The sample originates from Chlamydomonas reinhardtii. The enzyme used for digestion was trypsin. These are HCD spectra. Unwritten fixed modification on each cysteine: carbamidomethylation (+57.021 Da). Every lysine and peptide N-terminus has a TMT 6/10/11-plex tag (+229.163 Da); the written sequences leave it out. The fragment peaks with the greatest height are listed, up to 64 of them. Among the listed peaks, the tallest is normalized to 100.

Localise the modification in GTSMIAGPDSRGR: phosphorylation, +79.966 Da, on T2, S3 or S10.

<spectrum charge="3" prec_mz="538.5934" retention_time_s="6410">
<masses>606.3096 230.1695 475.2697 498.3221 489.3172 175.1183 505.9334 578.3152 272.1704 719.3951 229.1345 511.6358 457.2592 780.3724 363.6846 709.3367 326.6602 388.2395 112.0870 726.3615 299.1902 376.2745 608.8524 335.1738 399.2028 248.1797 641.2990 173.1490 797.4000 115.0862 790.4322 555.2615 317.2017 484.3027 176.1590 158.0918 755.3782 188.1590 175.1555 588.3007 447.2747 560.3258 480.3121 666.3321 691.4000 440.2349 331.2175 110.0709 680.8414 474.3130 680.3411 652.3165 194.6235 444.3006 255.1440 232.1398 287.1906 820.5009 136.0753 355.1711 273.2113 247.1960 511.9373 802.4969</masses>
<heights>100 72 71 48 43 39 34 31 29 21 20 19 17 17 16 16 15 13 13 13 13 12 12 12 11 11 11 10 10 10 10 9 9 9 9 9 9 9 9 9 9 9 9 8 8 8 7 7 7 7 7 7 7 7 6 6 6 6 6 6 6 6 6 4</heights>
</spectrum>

The location is S10: GTSMIAGPDS[Phospho]RGR. Checked against b4 at 606.3096, b5 at 719.3951 and b6 at 790.4322: S10 fits, no fit for S3. b4 at 606.3096, b5 at 719.3951 and b6 at 790.4322 can be matched with the modification on S10, but not with it on T2.

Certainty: high
Fragment assignments: imm. R-17 (112.0870) | y1-17 (158.0918) | y1 (175.1183) | y3(2+) (194.6235) | y4-98(2+) (229.1345) | cleaved tag (230.1695) | y2 (232.1398) | b1 (287.1906) | y6-98(2+) (335.1738) | y7-98(2+) (363.6846) | b2 (388.2395) | y8-98(2+) (399.2028) | a3 (447.2747) | b3-18 (457.2592) | b3 (475.2697) | prec-98(3+) (505.9334) | a4 (578.3152) | b4-18 (588.3007) | b4 (606.3096) | a5 (691.4000) | b5 (719.3951) | y7-98 (726.3615) | b6 (790.4322) | y8-98 (797.4000)